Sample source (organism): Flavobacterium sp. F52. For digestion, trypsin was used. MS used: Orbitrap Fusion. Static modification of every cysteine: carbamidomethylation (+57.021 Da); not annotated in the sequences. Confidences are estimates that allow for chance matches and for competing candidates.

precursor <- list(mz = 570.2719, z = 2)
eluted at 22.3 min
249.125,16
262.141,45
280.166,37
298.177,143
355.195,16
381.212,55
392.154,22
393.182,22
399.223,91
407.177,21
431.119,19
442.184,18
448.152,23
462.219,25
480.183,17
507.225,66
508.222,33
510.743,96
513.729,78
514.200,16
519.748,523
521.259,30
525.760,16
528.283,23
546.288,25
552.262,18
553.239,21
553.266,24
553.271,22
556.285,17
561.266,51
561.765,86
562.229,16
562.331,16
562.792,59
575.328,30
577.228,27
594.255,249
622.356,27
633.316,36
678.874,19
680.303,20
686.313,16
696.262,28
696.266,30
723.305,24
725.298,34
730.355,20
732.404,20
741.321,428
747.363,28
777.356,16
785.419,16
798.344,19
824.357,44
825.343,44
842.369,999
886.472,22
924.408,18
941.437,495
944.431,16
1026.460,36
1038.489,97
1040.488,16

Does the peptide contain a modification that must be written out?
No, nothing to report.

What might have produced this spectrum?
TPVTFSNMDK [0.99]

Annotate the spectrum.
TF internal 249.13
y2 262.14
b3-H2O 280.17
b3 298.18
b4-H2O 381.21
y3 393.18
b4 399.22
y8-H2O(2+) 462.22
y4 507.23
y9-H2O(2+) 510.74
y9(2+) 519.75
b5-H2O 528.28
b5 546.29
p-H2O(2+) 561.27
p-NH3(2+) 561.77
y5-NH3 577.23
y5 594.26
b6 633.32
y6-H2O 723.31
y6 741.32
b7 747.36
y7-H2O 824.36
y7-NH3 825.34
y7 842.37
y8-NH3 924.41
y8 941.44
y9 1038.49